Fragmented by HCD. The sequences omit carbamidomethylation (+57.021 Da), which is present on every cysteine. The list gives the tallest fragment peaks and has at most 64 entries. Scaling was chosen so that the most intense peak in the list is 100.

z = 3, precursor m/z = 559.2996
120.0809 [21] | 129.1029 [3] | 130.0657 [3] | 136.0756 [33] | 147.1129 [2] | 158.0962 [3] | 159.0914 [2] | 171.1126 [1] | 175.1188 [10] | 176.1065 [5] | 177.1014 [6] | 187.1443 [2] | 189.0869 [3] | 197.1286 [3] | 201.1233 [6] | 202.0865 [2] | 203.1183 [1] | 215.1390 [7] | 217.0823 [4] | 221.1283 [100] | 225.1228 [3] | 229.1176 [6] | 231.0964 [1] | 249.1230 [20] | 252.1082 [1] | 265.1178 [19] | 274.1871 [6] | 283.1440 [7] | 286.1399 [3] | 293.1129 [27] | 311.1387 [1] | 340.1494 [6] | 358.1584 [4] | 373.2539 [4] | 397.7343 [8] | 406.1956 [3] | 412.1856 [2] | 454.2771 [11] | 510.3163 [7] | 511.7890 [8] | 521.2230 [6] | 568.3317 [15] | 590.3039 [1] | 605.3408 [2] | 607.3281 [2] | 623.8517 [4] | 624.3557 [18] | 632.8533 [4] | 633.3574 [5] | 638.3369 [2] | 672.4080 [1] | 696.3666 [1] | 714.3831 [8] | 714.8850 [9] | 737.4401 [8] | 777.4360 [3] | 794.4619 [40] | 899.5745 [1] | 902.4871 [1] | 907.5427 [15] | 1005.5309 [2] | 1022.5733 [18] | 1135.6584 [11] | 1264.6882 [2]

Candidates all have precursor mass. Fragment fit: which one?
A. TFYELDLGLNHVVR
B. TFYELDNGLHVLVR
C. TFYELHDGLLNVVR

Answer: A, TFYELDLGLNHVVR. Matches among the b and y ions: 19 for A, 13 for B and 12 for C.

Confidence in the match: 0.99
Marked peaks: F immonium 120.0809, Y immonium 136.0756, int(LG) 171.1126, y1 175.1188, int(LD-28) 201.1233, a2 221.1283, int(LD) 229.1176, b2 249.1230, int(NH) 252.1082, int(YE-28) 265.1178, y2 274.1871, int(FY-28) 283.1440, int(DLG) 286.1399, int(YE) 293.1129, int(FY) 311.1387, int(ELD-18) 340.1494, int(ELD) 358.1584, y3 373.2539, y7^2 397.7343, int(YEL) 406.1956, b3 412.1856, y8^2 454.2771, y4 510.3163, y9^2 511.7890, int(YELD) 521.2230, y10^2 568.3317, y5-17 607.3281, y11-18^2 623.8517, y5 624.3557, y11^2 632.8533, y11^2+i 633.3574, y12^2 714.3831, y12^2+i 714.8850, y6 737.4401, y7-17 777.4360, y7 794.4619, y8 907.5427, y9 1022.5733, y10 1135.6584, y11 1264.6882